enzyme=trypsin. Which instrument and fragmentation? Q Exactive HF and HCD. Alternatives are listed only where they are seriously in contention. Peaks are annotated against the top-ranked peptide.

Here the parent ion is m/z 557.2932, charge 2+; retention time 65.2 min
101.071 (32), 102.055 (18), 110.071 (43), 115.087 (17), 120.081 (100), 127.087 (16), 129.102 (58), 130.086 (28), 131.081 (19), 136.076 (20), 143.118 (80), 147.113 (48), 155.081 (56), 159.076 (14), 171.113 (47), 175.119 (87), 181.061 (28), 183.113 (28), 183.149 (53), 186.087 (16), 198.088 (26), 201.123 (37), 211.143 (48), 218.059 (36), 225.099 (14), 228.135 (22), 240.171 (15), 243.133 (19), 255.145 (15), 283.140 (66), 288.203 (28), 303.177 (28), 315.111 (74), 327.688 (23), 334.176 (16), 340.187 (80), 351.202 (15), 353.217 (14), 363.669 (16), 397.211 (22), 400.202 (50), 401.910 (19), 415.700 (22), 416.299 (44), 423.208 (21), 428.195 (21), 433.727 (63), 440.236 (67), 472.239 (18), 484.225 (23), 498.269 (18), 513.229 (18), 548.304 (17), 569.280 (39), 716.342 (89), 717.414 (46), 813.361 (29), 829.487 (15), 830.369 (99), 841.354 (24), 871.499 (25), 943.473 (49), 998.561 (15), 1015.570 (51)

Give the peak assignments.
175.119: y1 +R
303.177: y2 +Q
440.236: y3 +H
569.280: y4 +E
716.342: y5 +F
415.700: y6^2+ +N
943.473: y7 +L
472.239: y7^2+
171.113: b2 +GL
423.208: y3-NH3
813.361: y6-NH3
143.118: a2
101.071: imm. Q
102.055: imm. E
110.071: imm. H
120.081: imm. F

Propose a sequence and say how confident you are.
GLLNFEHQR - 99%

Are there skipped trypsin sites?
Zero missed sites.

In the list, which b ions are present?
b2.